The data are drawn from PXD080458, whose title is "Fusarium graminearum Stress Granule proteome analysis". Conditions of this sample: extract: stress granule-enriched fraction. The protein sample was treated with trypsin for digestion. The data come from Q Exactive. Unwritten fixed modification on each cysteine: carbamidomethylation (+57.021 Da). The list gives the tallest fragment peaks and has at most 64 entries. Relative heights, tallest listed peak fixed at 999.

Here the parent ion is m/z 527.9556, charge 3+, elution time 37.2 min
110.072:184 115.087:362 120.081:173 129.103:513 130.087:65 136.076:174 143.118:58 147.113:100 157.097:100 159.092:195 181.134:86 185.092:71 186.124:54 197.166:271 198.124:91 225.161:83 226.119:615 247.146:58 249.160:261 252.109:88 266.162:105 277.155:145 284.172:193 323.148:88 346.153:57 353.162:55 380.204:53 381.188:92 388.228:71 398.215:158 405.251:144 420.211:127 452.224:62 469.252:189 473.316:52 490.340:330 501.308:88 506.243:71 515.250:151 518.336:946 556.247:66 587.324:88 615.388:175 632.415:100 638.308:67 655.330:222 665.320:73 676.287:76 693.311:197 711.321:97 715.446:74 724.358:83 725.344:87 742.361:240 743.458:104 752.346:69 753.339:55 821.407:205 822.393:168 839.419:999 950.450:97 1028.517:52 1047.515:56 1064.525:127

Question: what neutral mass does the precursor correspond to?
The value is 1580.845 Da, the product of (m/z − 1.00728) and 3.

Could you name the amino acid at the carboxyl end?
It is lysine (K).

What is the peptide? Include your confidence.
KIYIPQPSWANHK
ID confidence: near certain

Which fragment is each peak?
147.113: y1, 284.172: y2, 398.215: y3, 469.252: y4, 655.330: y5, 742.361: y6, 839.419: y7, 420.211: y7++, 1064.525: y9, 405.251: b3, 518.336: b4, 615.388: b5, 129.103: y1-H2O, 130.087: y1-NH3, 266.162: y2-H2O, 380.204: y3-H2O, 381.188: y3-NH3, 452.224: y4-NH3, 638.308: y5-NH3, 724.358: y6-H2O, 725.344: y6-NH3, 821.407: y7-H2O, 822.393: y7-NH3, 950.450: y8-NH3, 1047.515: y9-NH3, 225.161: b2-NH3, 388.228: b3-NH3, 501.308: b4-NH3, 490.340: a4, 157.097: internal PS-CO, 185.092: internal PS, 198.124: internal PQ-CO, 226.119: internal PQ, 249.160: internal IY-CO, 252.109: internal NH, 277.155: internal IY, 323.148: internal ANH, 693.311: internal PSWANH, 110.072: imm. H, 136.076: imm. Y, 159.092: imm. W

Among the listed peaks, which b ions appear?
b3, b4 and b5.